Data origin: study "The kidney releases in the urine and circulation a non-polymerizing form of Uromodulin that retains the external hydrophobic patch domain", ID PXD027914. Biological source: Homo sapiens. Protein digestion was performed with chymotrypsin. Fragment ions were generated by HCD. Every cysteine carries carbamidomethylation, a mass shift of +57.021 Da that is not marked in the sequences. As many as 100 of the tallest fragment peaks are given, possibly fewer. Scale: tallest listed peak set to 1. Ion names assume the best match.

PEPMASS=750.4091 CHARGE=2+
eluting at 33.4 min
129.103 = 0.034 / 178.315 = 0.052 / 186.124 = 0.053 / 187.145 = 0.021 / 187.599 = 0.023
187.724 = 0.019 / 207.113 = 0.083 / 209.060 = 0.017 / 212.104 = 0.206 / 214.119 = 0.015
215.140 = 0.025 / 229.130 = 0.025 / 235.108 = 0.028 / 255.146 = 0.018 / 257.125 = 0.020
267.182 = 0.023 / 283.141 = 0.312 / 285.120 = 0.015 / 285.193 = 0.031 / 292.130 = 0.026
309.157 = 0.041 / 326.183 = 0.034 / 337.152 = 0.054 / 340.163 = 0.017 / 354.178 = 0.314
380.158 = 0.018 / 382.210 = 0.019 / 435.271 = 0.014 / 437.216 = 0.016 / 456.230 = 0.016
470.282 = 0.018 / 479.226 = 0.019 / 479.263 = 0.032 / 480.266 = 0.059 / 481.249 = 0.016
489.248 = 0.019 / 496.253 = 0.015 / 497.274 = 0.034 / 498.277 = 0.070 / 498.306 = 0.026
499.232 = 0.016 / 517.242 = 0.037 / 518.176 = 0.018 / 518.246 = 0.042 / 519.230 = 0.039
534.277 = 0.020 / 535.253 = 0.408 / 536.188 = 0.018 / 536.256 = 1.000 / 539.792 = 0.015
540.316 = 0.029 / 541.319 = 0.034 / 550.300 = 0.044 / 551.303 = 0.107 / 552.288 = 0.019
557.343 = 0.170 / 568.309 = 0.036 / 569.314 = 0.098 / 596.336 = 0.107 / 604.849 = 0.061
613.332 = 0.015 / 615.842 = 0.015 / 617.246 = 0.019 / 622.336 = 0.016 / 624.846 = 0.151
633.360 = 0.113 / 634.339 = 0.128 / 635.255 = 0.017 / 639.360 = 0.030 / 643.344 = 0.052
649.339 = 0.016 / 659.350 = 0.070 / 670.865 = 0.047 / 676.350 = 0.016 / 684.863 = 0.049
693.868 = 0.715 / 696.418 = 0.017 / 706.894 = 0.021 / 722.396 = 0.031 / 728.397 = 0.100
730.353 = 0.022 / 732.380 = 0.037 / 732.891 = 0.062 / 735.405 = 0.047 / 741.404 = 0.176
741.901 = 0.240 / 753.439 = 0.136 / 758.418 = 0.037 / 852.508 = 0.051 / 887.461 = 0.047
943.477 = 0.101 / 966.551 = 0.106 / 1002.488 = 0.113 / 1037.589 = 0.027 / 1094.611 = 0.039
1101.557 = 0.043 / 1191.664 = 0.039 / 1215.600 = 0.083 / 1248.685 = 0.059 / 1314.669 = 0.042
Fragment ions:
mz,ion
207.113,a2
212.104,int GPG
215.140,y2-H2O
235.108,b2
283.141,int GPGA
292.130,b3
340.163,int PGAN
435.271,y8++
489.248,a6
496.253,int PGANVG
499.232,b6-H2O
517.242,b6
540.316,y5-NH3
557.343,y5
596.336,y12-NH3++
604.849,y12++
624.846,y13-NH3++
633.360,y13++
634.339,b13++
676.350,b14-NH3++
684.863,b14++
696.418,y6-NH3
706.894,y14++
730.353,b8
741.404,prec-H2O++
741.901,prec-NH3++
753.439,y7-NH3
852.508,y8-NH3
943.477,b10
966.551,y9-NH3
1037.589,y10-NH3
1094.611,y11-NH3
1191.664,y12-NH3
1248.685,y13-NH3
What it could be:
- SFGPGANVGRPARTL, 0.99
Modifications: none
Formula: C65H106N22O19
Theoretical neutral mass: 1498.8005 Da
Precursor mass error: +2.1 ppm